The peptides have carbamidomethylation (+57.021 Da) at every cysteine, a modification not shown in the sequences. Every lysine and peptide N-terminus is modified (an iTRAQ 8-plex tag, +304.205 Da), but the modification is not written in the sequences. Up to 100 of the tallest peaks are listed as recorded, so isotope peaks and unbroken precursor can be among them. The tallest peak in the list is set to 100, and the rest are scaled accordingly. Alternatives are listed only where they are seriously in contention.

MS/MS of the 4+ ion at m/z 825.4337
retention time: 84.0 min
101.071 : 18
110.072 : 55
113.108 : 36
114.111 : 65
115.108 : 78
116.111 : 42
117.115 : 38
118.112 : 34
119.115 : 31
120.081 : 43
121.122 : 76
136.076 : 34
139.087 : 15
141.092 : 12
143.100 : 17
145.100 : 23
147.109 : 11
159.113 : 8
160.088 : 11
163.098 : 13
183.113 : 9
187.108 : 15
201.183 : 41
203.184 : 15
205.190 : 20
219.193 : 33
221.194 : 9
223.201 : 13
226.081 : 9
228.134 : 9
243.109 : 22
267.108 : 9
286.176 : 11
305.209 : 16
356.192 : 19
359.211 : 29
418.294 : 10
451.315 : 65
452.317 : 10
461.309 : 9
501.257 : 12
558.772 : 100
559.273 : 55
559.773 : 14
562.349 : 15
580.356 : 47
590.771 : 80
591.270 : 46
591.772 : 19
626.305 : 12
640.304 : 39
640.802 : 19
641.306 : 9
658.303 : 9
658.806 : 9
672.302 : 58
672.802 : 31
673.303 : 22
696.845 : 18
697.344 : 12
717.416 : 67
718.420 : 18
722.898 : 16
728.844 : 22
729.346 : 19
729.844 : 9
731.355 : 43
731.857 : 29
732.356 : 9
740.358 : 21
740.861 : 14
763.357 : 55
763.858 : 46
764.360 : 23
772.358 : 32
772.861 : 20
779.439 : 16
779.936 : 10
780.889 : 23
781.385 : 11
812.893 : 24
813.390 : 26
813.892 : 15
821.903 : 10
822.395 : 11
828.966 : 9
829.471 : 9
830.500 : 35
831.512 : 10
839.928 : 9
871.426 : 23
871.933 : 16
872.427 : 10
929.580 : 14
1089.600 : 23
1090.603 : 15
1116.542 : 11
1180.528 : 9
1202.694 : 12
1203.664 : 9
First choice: RM[Oxidation]PCAEDYLSVVLNQLCVLHEK [tentative]; else RMP[Oxidation]CAEDYLSVVLNQLCVLHEK [speculative]
Too few site-determining ions to place the modification firmly.
Neutral mass: 3297.706 Da
Peak assignments (top candidate): 451.315 (y1+), 580.356 (y2+), 717.416 (y3+), 359.211 (y3++), 830.500 (y4+), 929.580 (y5+), 1089.600 (y6+), 1202.694 (y7+), 722.898 (y9++), 779.439 (y10++), 828.966 (y11++), 461.309 (b1+), 1180.528 (b7+), 590.771 (b7++), 672.302 (b8++), 728.844 (b9++), 772.358 (b10++), 821.903 (b11++), 871.426 (b12++), 562.349 (y2-H2O+), 1116.542 (b7-CH4SO+), 763.357 (b10-H2O++), 812.893 (b11-H2O++), 159.113 (int SV-CO), 187.108 (int SV), 228.134 (int LN), 243.109 (int NQ), 267.108 (int HE), 286.176 (int SVV), 356.192 (int LNQ), 101.071 (Imm-Q), 110.072 (Imm-H), 136.076 (Imm-Y), 305.209 (tag ion), 113.108 (reporter), 114.111 (reporter), 115.108 (reporter), 116.111 (reporter), 117.115 (reporter), 118.112 (reporter), 119.115 (reporter), 121.122 (reporter), 452.317 (y1+ 13C), 591.270 (b7++ 13C), 591.772 (b7++ 13C2), 672.802 (b8++ 13C), 673.303 (b8++ 13C2), 718.420 (y3+ 13C), 729.346 (b9++ 13C), 729.844 (b9++ 13C2), 763.858 (b10-H2O++ 13C), 764.360 (b10-H2O++ 13C2), 772.861 (b10++ 13C), 779.936 (y10++ 13C), 813.390 (b11-H2O++ 13C), 813.892 (b11-H2O++ 13C2), 829.471 (y11++ 13C), 871.933 (b12++ 13C), 872.427 (b12++ 13C2), 1090.603 (y6+ 13C)

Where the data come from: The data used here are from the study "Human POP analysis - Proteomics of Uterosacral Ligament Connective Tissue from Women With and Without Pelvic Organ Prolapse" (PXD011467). Sample origin: Homo sapiens. Conditions of this sample: material: uterosacral ligament connective tissue. Proteins were cut into peptides with trypsin. Note that the instrument was Q Exactive.